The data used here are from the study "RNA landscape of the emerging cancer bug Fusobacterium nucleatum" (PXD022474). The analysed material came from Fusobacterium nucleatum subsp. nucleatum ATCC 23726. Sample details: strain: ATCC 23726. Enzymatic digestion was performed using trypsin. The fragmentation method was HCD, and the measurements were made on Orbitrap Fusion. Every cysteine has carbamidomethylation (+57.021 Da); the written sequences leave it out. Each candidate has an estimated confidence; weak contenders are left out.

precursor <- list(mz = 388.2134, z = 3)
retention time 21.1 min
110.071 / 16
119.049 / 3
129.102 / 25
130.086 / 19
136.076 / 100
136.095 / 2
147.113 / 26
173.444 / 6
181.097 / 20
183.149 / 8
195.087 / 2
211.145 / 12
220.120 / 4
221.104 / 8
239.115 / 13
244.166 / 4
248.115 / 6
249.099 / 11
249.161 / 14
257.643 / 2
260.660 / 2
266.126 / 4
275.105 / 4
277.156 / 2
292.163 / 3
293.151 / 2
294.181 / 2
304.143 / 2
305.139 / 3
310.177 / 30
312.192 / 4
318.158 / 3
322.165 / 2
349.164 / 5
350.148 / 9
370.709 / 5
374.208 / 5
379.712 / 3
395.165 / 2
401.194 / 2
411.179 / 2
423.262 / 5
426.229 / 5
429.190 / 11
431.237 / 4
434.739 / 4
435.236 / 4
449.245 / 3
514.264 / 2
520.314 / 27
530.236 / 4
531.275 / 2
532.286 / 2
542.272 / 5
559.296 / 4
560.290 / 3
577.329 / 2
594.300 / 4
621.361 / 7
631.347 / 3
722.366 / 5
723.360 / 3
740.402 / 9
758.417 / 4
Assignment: LYQHTPLYK (toss-up); alternatively IYQHTPLYK (toss-up)
Observed mass: 1161.618 Da
Fragment assignments, assuming the first:
  136.076 Y immonium
  310.177 y2
  520.314 y4
  147.113 y1
  129.102 y1-H2O
  130.086 y1-NH3
  110.071 H immonium
  249.161 a2
  239.115 internal HT
  211.145 internal PL
  429.190 internal YQH
  740.402 y6-H2O
  221.104 internal HT-H2O
  183.149 internal PL-CO
  621.361 y5
  423.262 y3
  374.208 internal PLY
  542.272 b4
  370.709 y6-H2O 2+
  722.366 b6-H2O
  530.236 internal YQHT
  758.417 y6
  312.192 internal TPL
  266.126 internal QH
  434.739 y7-H2O 2+
  292.163 y2-H2O
  379.712 y6 2+
  294.181 internal TPL-H2O
  260.660 y4 2+
  322.165 b5 2+
  277.156 b2
  293.151 y2-NH3